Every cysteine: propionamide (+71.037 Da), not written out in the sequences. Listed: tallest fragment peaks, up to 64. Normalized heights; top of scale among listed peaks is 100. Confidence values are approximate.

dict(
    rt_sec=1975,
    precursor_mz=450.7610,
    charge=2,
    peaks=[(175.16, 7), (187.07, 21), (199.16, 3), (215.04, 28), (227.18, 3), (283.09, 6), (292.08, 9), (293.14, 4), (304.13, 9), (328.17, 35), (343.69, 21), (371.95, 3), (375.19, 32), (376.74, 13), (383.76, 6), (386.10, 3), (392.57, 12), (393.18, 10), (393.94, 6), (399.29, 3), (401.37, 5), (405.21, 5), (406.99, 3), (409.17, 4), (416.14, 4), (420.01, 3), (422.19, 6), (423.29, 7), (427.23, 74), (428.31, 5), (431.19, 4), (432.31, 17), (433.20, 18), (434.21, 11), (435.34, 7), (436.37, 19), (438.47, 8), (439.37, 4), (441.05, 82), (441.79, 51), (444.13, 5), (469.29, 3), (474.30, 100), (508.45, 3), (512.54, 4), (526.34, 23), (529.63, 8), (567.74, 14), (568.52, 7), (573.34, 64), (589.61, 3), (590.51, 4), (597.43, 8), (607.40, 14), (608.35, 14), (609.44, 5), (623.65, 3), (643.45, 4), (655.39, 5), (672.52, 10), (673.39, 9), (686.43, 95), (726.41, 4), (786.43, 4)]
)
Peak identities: y1 (175.16), y2 (304.13), y3 (375.19), y4 (474.30), y5 (573.34), y6 (686.43), y6^2 (343.69), y7^2 (393.18), b2 (215.04), b3 (328.17), b4 (427.23), b5 (526.34), b6 (597.43), b7 (726.41), b4-H2O (409.17), a2 (187.07), a4 (399.29), precursor-H2O^2 (441.79), b4 M+1 (428.31)
Peptide: DVLVVAER
Reliability: very strong, 99%
Not ruled out: none in contention
Modified residues: none
Formula: C39H69N11O13
Calculated mass: 899.5076 Da
Error: -0.2 ppm
Intensity explained: 60%
Backbone bonds with an ion: 7 of 7
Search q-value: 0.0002
Precursor neutral mass: 899.507 Da

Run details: The sample: run type: fraction series; organism: Methanosaeta and Candidatus Velamenicoccus archaeovorus (enrichment culture); material: cells; medium: methanogenic medium with limonene as carbon source; extract: 10 000 S pellet (10kS cells); fraction: gel slice 02. Proteins were cut into peptides with trypsin. Instrument: LTQ Orbitrap Velos; fragmentation: CID. Low-resolution MS/MS; allow 0.5 m/z on fragment masses.